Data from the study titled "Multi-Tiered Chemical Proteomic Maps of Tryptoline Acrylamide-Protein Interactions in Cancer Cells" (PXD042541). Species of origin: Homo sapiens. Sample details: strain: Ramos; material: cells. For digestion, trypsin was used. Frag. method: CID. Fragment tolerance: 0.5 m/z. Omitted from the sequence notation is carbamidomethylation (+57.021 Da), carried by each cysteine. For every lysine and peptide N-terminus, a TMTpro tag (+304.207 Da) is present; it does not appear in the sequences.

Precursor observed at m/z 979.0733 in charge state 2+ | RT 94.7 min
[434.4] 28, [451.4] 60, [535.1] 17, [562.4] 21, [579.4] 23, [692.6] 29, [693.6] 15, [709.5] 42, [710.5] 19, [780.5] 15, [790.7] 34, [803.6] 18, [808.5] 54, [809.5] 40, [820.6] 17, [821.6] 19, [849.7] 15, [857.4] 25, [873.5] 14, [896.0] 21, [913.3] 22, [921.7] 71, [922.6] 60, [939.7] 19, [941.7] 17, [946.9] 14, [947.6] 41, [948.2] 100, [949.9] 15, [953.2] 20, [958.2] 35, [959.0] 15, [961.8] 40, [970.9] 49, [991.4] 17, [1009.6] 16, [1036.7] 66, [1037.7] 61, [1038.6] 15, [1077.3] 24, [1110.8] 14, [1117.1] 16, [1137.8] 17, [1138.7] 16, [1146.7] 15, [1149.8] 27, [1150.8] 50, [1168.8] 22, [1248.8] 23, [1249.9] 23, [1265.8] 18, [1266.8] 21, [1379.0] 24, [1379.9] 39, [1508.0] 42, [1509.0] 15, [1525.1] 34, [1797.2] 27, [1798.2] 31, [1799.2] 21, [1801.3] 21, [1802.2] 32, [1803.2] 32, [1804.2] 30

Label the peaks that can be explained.
451.4 = y_1 +K, 579.4 = y_2 +Q, 692.6 = y_3 +L, 820.6 = y_4 +Q, 1036.7 = y_6 +SE, 1149.8 = y_7 +I, 434.4 = b_1 +E, 709.5 = b_3 +FQ, 808.5 = b_4 +V, 921.7 = b_5 +I, 1137.8 = b_7 +SE, 1265.8 = b_8 +Q, 803.6 = y_4-NH3, 780.5 = a_4, 1248.8 = y_8 or b_8-NH3, 693.6 = y_3 13C, 710.5 = b_3 13C

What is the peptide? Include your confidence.
EFQVISEQLQK
Estimated confidence: near certain

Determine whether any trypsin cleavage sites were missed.
There are none.

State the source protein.
Vasculin (GPBP1, Q86WP2), residues 414 to 424.

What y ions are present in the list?
y1, y2, y3, y4, y6 and y7.